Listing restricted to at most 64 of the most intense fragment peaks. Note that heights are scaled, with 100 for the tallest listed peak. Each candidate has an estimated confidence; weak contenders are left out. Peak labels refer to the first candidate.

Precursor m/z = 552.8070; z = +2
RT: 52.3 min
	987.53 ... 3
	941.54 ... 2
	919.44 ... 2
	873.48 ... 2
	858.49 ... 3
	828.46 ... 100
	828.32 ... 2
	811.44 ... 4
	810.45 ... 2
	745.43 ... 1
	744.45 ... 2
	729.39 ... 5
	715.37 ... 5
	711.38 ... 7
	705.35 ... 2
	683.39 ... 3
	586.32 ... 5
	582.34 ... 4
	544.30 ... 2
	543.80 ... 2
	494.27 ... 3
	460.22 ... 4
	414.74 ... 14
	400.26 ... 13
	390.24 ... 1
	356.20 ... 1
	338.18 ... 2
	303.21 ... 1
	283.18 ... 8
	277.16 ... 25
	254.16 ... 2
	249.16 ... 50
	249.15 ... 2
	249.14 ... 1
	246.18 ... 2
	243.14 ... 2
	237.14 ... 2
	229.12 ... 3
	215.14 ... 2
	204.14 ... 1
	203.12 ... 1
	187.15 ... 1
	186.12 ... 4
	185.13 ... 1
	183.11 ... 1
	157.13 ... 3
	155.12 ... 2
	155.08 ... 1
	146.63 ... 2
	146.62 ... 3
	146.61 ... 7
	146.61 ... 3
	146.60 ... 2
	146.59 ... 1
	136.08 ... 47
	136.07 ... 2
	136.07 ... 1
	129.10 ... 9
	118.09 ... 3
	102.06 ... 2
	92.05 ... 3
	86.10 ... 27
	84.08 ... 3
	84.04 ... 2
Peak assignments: imm E-H2O at 84.04, imm L/I at 86.10, imm E at 102.06, y1+ at 118.09, imm Y at 136.08, int TL-CO at 187.15, int TL at 215.14, y2-H2O+ at 229.12, a2+ at 249.16, int PR at 254.16, b2+ at 277.16, b3-H2O+ at 356.20, y7++ at 414.74, b8++ at 494.27, parent-H2O++ at 543.80, parent-NH3++ at 544.30, int PRTLN at 582.34, int PRTLNE at 711.38, b6+ at 744.45, y7-H2O+ at 810.45, y7-NH3+ at 811.44, y7+ at 828.46, b7+ at 858.49, y8+ at 941.54, b8+ at 987.53
Plausible peptides: {"YIPRTLNEV": 0.99}
Monoisotopic mass: 1103.5975 Da; Intensity explained: 73%; Bond coverage: 5 of 8; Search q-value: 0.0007; Organism: Homo sapiens
Likely co-fragmented peptide: YILEGEPGKV (2+, m/z 552.80): y2+ at 246.18, y3+ at 303.21, b3+ at 390.24, y4+ at 400.26, y6+ at 586.32, b6+ at 705.35, y7+ at 715.37

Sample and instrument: Sampled organism(s): Homo sapiens. The sample: run type: fraction series; strain: SK-N-MC expressing HLA-A*02:01; material: cells; health: Ewing sarcoma; treatment: interferon gamma; dose: 100 IU/mL; time: 24 h; extract: HLA class I peptides (bb7.2 immunoprecipitation); fraction: 8. The experiment did not involve protease digestion of the sample. Fragment spectra were generated by HCD and measured on Orbitrap Fusion.